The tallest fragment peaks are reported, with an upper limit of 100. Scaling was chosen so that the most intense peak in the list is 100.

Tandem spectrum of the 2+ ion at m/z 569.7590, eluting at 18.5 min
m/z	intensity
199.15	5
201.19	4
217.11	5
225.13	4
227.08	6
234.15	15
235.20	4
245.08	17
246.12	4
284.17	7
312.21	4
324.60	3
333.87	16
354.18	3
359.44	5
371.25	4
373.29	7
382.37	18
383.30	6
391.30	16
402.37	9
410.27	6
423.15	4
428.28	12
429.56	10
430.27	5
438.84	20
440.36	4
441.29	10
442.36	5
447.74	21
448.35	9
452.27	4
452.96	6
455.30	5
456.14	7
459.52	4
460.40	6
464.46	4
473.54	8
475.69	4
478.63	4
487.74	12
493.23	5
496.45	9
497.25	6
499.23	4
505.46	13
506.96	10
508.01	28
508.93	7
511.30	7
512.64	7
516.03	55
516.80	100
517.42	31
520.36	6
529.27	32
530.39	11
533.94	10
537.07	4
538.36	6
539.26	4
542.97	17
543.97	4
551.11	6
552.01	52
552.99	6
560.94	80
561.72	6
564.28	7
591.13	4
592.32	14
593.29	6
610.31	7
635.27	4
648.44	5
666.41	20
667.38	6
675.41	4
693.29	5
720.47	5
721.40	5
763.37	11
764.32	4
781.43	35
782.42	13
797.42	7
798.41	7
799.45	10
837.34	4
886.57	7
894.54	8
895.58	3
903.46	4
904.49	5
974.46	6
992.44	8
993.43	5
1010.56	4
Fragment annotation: 284.17 -> y2+, 371.25 -> y3+, 428.28 -> y4+, 529.27 -> y5+, 666.41 -> y6+, 333.87 -> y6++, 781.43 -> y7+, 391.30 -> y7++, 894.54 -> y8+, 447.74 -> y8++, 505.46 -> y9++, 245.08 -> b2+, 610.31 -> b5+, 992.44 -> b9+, 354.18 -> y3-NH3+, 410.27 -> y4-H2O+, 511.30 -> y5-H2O+, 648.44 -> y6-H2O+, 763.37 -> y7-H2O+, 382.37 -> y7-H2O++, 227.08 -> b2-H2O+, 455.30 -> b4-H2O+, 456.14 -> b4-NH3+, 592.32 -> b5-H2O+, 693.29 -> b6-H2O+, 837.34 -> b8-H2O+, 974.46 -> b9-H2O+, 217.11 -> a2+, 560.94 -> precursor-H2O++, 530.39 -> y5+ iso1, 667.38 -> y6+ iso1, 782.42 -> y7+ iso1, 895.58 -> y8+ iso1, 993.43 -> b9+ iso1
Sequence: EDLN[+0.9840]HTGSHK
Confidence: 99%
PTMs: deamidation on N4; Molecular formula: C46H71N15O19; Theoretical neutral mass: 1137.5051 Da; Precursor mass error: -1.4 ppm; Matched intensity: 40%; Backbone bonds with an ion: 9 of 9; Order not shown by the fragments: none

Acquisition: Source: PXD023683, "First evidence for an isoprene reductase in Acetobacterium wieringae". The sample: organism: enrichment culture (Acetobacterium wieringae and Comamonas sp.); material: cells; medium: H2/bicarbonate minimal medium; treatment: no isoprene; time: 10 days. The proteins had been digested by trypsin. Instrument and fragmentation method: Orbitrap Fusion Lumos, HCD. MS2 resolution: low (0.5 m/z tolerance).